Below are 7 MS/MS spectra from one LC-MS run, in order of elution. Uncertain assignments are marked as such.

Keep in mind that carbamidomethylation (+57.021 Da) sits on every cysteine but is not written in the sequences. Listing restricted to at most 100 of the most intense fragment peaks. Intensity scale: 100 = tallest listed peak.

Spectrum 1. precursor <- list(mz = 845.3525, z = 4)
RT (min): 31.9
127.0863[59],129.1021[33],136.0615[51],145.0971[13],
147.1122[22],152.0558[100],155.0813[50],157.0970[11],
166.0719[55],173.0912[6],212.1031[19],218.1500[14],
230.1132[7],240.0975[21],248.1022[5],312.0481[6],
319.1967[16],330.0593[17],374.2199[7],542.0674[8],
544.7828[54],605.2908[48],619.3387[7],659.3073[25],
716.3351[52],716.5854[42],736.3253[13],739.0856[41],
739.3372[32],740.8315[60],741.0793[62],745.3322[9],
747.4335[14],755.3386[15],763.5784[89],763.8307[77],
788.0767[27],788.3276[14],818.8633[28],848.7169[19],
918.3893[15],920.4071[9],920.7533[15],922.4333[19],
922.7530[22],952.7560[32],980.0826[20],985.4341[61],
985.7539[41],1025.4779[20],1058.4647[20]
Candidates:
#1 ATGPPSQNSNIGTGRGS[Phospho]EGDCS[Phospho]PEDKNSVTAK - less likely, 30%
#2 ATGPPSQNS[Phospho]NIGTGRGSEGDCS[Phospho]PEDKNSVTAK - less likely, 25%
#3 ATGPPSQNSNIGT[Phospho]GRGSEGDCS[Phospho]PEDKNSVTAK - less likely, 15%
#4 ATGPPS[Phospho]QNSNIGTGRGSEGDCS[Phospho]PEDKNSVTAK - less likely, 10%
The doubt is over which residue is modified.
Neutral mass: 3377.381 Da
What each peak is for the leading candidate: 147.1122 -> y1, 218.1500 -> y2, 319.1967 -> y3, 619.3387 -> y6, 747.4335 -> y7, 374.2199 -> y7++, 544.7828 -> y10++, 788.0767 -> y29++++, 173.0912 -> b2, 230.1132 -> b3, 129.1021 -> y1-H2O, 659.3073 -> y12-H3PO4++, 745.3322 -> y14-H3PO4++, 155.0813 -> b2-H2O, 212.1031 -> b3-H2O, 736.3253 -> b8-NH3, 145.0971 -> a2, 788.3276 -> y29++++ isotope

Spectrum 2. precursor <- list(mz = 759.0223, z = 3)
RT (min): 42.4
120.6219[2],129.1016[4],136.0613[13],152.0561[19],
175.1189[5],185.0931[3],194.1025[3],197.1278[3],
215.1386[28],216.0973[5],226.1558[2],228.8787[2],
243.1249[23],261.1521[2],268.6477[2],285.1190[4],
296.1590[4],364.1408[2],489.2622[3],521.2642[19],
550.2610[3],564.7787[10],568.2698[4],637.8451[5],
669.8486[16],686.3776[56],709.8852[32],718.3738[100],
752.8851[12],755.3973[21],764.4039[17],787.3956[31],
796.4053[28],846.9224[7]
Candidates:
#1 ELAGNTSS[Phospho]PPLSPGRPSPM[Oxidation]QR - highly likely, 90%
Molecular formula: C91H152N29O35PS
Mass error: -0.6 ppm
Explained intensity: 62%
Cleavages seen: 5 of 20
Neutral mass: 2274.045 Da
Order not fixed by the main ion series: E1-S8, P10-L11, P13-Q20
What each peak is: 175.1189 -> y1, 521.2642 -> y9++, 564.7787 -> y10++, 669.8486 -> y12++, 718.3738 -> y13++, 489.2622 -> y9-CH4SO++, 637.8451 -> y12-CH4SO++, 686.3776 -> y13-CH4SO++, 752.8851 -> y14-H3PO4++, 796.4053 -> y15-H3PO4++, 846.9224 -> y16-H3PO4++, 296.1590 -> b3-H2O, 568.2698 -> b6-H2O, 215.1386 -> a2, 185.0931 -> int(SP), 216.0973 -> int(NT)

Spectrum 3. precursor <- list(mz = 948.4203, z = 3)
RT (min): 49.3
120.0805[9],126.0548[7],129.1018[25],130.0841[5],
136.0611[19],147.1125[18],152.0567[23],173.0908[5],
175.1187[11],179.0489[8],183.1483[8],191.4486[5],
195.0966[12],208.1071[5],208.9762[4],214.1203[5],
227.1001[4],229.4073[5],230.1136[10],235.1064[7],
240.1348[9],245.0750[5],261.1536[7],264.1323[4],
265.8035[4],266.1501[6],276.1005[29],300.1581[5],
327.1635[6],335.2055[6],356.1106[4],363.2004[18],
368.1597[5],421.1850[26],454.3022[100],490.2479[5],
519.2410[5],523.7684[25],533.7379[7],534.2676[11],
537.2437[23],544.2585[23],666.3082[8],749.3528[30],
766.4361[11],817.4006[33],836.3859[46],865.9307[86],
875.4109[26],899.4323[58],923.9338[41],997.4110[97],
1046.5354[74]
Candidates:
#1 GGPTSHPS[Phospho]PVPPPASS[Phospho]PSPLSGSALCGGK - about even, 50%
#2 GGPTSHPS[Phospho]PVPPPASSPS[Phospho]PLSGSALCGGK - less likely, 25%
#3 GGPTSHPS[Phospho]PVPPPAS[Phospho]SPSPLSGSALCGGK - less likely, 15%
The doubt is over which residue is modified.
Neutral mass: 2842.239 Da
What each peak is for the leading candidate: 147.1125 -> y1, 261.1536 -> y3, 421.1850 -> y4, 534.2676 -> y5, 749.3528 -> y8, 836.3859 -> y9, 1046.5354 -> y11, 523.7684 -> y11++, 875.4109 -> y18++, 923.9338 -> y19++, 537.2437 -> b6, 997.4110 -> b10, 129.1018 -> y1-H2O, 130.0841 -> y1-NH3, 519.2410 -> b6-H2O, 899.4323 -> b10-H3PO4, 266.1501 -> int(PPA), 363.2004 -> int(PPPA)

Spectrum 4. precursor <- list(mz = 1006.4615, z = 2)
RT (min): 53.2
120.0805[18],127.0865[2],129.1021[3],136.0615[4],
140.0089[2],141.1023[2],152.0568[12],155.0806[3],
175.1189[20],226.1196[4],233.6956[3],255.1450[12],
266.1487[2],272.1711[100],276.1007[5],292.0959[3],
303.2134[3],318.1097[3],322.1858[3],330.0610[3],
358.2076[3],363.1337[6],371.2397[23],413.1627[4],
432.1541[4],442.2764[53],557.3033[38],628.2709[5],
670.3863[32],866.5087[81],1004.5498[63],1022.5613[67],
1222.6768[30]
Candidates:
#1 AGM[Oxidation]SSNQSISS[Phospho]PVLDAVPR - highly likely, 90%
#2 AGM[Oxidation]SSNQSIS[Phospho]SPVLDAVPR - less likely, 10%
The doubt is over which residue is modified.
Molecular formula: C79H135N24O33PS
Mass error: +0.1 ppm
Explained intensity: 78%
Cleavages seen: 9 of 18
Neutral mass: 2010.908 Da
Order not fixed by the main ion series: A1-M3, S5-S11, P12-V13
What each peak is for the leading candidate: 175.1189 -> y1, 272.1711 -> y2, 371.2397 -> y3, 442.2764 -> y4, 557.3033 -> y5, 670.3863 -> y6, 866.5087 -> y8, 276.1007 -> b3, 363.1337 -> b4, 255.1450 -> y2-NH3, 1022.5613 -> y10-H3PO4, 1222.6768 -> y12-H3PO4, 432.1541 -> b5-H2O, 628.2709 -> b7-CH4SO, 292.0959 -> int(GM[Oxidation]S)

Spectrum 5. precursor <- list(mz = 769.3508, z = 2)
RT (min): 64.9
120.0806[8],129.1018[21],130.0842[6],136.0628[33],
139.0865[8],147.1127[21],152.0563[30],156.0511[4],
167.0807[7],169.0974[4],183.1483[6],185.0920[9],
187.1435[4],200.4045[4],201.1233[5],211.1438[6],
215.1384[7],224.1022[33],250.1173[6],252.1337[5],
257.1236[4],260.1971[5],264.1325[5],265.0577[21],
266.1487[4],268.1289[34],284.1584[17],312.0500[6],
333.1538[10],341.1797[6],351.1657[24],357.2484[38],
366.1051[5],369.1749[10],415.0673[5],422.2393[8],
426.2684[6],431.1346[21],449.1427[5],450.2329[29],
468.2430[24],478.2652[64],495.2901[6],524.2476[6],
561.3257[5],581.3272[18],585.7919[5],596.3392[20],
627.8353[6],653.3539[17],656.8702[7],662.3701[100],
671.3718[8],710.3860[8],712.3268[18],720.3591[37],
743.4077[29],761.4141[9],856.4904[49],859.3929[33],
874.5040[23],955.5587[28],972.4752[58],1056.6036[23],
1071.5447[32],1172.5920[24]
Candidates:
#1 S[Phospho]PTTVLFTSS[Phospho]PIK - almost certain, 98%
Molecular formula: C63H106N14O26P2
Mass error: -0.5 ppm
Explained intensity: 41%
Cleavages seen: 10 of 12
Neutral mass: 1536.687 Da
Order not fixed by the main ion series: S1-P2, T8-S9
What each peak is: 147.1127 -> y1, 260.1971 -> y2, 357.2484 -> y3, 524.2476 -> y4, 712.3268 -> y6, 859.3929 -> y7, 972.4752 -> y8, 1071.5447 -> y9, 1172.5920 -> y10, 265.0577 -> b2, 366.1051 -> b3, 129.1018 -> y1-H2O, 130.0842 -> y1-NH3, 426.2684 -> y4-H3PO4, 761.4141 -> y7-H3PO4, 874.5040 -> y8-H3PO4, 167.0807 -> b2-H3PO4, 268.1289 -> b3-H3PO4, 369.1749 -> b4-H3PO4, 449.1427 -> b4-H2O, 468.2430 -> b5-H3PO4, 581.3272 -> b6-H3PO4, 720.3591 -> precursor-H3PO4++, 120.0806 -> immonium F

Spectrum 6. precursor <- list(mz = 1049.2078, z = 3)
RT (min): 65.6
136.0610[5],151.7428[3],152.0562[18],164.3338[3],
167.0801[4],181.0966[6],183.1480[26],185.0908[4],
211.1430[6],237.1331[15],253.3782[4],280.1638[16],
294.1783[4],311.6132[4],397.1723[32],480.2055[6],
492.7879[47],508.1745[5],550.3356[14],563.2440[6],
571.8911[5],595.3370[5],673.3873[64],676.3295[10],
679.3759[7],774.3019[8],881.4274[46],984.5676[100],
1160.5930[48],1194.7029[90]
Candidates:
#1 VHSIIESDPVT[Phospho]PPSDPSIPIPTLPSVTAAK - about even, 50%
#2 VHSIIESDPVTPPS[Phospho]DPSIPIPTLPSVTAAK - less likely, 20%
#3 VHSIIESDPVTPPSDPS[Phospho]IPIPTLPSVTAAK - less likely, 15%
The doubt is over which residue is modified.
Neutral mass: 3144.602 Da
What each peak is for the leading candidate: 673.3873 -> y7, 984.5676 -> y10, 492.7879 -> y10++, 1194.7029 -> y12, 237.1331 -> b2, 550.3356 -> b5, 679.3759 -> b6, 881.4274 -> b8, 1160.5930 -> b11-H3PO4, 167.0801 -> int(PS-H2O), 183.1480 -> int(IP-CO), 185.0908 -> int(PS), 211.1430 -> int(IP), 397.1723 -> int(PPSD)

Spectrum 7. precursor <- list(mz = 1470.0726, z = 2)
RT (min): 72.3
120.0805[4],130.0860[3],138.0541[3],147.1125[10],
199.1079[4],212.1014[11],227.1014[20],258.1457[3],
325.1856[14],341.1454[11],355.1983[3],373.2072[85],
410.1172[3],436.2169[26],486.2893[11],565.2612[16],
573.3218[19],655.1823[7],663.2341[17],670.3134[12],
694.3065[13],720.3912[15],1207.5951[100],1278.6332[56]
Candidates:
#1 [Gln->pyro-Glu]-QIT[Phospho]QEEDDS[Phospho]DEEVAPENFFSLPEK - highly likely, 90%
Molecular formula: C120H177N27O55P2
Mass error: -1.8 ppm
Explained intensity: 89%
Cleavages seen: 8 of 23
Neutral mass: 2938.131 Da
Order not fixed by the main ion series: Q1-E5, E6-V13, P15-F18, P22-E23
What each peak is: 147.1125 -> y1, 373.2072 -> y3, 486.2893 -> y4, 573.3218 -> y5, 720.3912 -> y6, 1207.5951 -> y10, 1278.6332 -> y11, 663.2341 -> b5, 130.0860 -> y1-NH3, 258.1457 -> y2-H2O, 355.1983 -> y3-H2O, 436.2169 -> b4-H3PO4, 565.2612 -> b5-H3PO4, 694.3065 -> b6-H3PO4, 199.1079 -> int(PE-CO), 227.1014 -> int(PE), 341.1454 -> int(PEN), 120.0805 -> immonium F

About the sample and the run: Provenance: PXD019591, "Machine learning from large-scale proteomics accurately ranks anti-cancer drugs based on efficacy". Species sampled: Homo sapiens. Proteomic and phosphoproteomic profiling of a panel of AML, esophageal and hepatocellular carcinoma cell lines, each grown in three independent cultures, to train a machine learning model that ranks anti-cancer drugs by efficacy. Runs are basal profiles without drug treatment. Sample conditions: material: cancer cell line. The protein sample was treated with trypsin for digestion. The spectra were recorded on Q Exactive Plus.